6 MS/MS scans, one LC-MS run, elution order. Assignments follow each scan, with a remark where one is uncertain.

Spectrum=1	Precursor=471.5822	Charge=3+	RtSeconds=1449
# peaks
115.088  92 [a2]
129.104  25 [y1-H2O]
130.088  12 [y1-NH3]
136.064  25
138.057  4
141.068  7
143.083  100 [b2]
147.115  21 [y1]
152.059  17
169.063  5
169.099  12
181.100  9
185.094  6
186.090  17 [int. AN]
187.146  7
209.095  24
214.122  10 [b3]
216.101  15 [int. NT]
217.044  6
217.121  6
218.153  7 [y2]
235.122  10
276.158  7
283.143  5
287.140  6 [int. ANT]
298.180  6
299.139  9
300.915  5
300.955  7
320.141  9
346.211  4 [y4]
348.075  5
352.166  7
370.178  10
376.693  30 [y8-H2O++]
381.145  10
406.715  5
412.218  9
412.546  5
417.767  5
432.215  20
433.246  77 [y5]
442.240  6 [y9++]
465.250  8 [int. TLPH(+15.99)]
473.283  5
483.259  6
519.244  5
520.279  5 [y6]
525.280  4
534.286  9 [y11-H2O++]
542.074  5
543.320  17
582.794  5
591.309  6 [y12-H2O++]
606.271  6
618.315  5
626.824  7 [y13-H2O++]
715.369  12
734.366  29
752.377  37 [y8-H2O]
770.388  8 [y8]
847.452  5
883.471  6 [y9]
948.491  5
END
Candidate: AAANTTLPH(+15.99)SSGAAK
Conf.: about even, 45%
Other possibilities: AAANTTLP(+15.99)HSSGAAK, less likely, 30%; none of these, less likely, 25%
The fragments leave the site open.

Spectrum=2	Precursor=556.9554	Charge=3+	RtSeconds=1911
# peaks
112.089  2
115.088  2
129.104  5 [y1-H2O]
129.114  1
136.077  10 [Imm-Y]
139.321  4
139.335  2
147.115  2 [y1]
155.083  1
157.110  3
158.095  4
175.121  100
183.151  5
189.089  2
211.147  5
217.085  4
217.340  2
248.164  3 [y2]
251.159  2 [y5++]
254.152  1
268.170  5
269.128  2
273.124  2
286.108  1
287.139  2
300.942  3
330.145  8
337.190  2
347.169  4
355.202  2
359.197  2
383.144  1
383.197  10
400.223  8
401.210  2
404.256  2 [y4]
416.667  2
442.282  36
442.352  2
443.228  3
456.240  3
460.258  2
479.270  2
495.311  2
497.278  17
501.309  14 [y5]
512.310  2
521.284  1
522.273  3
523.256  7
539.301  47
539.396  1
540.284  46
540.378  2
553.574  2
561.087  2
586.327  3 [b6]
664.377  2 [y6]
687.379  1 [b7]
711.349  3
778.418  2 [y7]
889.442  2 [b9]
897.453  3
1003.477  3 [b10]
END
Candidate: KALTGDTSDNYPGVTK at M+2
Conf.: highly likely, 90%
Protein match: DNA polymerase I (polA, A0ABM9V1V6)
Protein positions: 186-201
Stretches of unproven order: K1-D6, S8-D9, G13-V14

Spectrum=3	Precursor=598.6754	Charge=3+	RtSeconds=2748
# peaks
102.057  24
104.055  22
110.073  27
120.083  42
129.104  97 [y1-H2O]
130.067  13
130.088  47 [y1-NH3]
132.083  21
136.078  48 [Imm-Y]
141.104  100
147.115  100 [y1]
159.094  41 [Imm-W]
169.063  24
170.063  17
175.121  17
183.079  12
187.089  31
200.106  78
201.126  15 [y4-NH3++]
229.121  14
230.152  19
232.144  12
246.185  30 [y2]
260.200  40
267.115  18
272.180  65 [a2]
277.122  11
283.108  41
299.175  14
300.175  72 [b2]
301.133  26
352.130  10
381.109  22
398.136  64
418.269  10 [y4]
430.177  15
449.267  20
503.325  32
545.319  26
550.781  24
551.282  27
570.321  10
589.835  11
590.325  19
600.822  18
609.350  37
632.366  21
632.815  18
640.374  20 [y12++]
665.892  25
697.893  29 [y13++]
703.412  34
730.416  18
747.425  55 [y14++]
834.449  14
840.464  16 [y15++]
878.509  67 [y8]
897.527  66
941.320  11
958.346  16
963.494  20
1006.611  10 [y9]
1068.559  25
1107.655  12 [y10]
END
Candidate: LWVDTATKPTYVTAVK at M+1
Conf.: almost certain, 99%
Protein match: Extracellular solute-binding protein (C122C_0553, A0A9Q3XTF9)
Protein positions: 44-59
Stretches of unproven order: T5-A6, P9-V12, T13-A14

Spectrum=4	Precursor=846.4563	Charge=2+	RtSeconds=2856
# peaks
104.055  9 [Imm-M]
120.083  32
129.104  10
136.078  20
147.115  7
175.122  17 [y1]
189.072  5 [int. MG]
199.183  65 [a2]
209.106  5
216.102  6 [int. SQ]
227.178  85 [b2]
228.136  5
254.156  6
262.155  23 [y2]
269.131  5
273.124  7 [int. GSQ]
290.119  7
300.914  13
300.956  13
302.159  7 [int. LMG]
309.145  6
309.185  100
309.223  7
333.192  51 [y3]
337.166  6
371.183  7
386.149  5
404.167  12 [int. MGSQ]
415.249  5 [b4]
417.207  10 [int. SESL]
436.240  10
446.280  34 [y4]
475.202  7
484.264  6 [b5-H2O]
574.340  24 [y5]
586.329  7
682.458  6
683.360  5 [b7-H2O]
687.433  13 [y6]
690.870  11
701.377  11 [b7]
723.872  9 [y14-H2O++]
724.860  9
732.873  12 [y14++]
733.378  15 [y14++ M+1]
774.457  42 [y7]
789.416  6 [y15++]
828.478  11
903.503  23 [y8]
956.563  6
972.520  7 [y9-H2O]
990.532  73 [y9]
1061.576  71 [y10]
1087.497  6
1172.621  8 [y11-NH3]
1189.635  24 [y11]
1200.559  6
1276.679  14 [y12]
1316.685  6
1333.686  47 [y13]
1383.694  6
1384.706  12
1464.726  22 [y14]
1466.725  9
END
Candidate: ILMGSQASESLQIASR at M+1
Conf.: almost certain, 99%
Protein match: CCA-adding enzyme (cca, A0ABM9V190)
Protein positions: 207-222
Stretches of unproven order: none

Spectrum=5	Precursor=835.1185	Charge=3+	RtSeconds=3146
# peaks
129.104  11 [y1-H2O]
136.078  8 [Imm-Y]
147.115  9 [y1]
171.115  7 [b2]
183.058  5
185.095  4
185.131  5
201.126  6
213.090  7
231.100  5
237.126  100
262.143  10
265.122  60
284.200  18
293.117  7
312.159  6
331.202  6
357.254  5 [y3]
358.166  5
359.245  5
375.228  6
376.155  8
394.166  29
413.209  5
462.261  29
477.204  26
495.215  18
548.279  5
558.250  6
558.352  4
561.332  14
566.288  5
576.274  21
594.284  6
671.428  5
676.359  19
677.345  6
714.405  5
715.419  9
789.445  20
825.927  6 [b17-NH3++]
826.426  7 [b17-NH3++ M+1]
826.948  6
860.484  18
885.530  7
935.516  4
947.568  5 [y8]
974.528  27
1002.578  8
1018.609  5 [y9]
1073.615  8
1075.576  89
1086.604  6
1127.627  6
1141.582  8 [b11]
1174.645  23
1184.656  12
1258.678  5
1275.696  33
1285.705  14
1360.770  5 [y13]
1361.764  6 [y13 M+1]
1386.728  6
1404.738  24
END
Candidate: LGSAKPMQNVDPSSAALYISNPLK at M+2
Conf.: highly likely, 85%
Other possibilities: none of these, less likely, 15%
Stretches of unproven order: L1-G2, S3-D11, P12-A15, L17-N21, P22-L23

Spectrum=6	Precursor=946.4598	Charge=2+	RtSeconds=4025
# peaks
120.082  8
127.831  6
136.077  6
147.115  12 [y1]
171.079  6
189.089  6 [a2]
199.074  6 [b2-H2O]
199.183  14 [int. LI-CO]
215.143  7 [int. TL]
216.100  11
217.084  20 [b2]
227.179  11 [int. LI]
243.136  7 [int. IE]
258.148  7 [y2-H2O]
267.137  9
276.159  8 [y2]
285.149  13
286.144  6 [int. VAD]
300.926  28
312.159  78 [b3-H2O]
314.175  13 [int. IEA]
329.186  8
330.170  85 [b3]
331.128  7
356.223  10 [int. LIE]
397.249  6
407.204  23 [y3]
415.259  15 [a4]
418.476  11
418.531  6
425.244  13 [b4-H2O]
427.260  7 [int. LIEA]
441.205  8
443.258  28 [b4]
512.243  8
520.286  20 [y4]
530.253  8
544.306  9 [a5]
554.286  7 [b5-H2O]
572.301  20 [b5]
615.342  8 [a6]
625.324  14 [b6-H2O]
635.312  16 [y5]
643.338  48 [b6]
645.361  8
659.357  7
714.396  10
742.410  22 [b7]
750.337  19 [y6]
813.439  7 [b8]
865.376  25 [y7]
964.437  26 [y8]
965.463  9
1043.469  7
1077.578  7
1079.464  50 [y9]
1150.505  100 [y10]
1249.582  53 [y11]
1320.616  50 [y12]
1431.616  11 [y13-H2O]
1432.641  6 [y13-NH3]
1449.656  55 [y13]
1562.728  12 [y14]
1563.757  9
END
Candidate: N(+0.98)TLIEAVADVDDDLMEK
Conf.: almost certain, 99%
Stretches of unproven order: N1-T2

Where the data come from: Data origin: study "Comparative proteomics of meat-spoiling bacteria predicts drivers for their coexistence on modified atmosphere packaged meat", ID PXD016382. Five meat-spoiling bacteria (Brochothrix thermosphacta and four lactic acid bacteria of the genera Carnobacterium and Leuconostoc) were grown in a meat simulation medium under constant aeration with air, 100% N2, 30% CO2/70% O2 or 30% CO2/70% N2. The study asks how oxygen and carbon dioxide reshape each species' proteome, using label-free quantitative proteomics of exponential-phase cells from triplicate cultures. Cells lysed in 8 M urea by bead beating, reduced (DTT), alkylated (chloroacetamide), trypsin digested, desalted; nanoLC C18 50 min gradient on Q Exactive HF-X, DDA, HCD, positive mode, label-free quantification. Sample conditions: material: bacterial cells; medium: meat simulation medium; time: exponential growth phase. The peptides result from digestion with trypsin. Tandem mass spectra were obtained on Q Exactive HF-X by means of HCD fragmentation.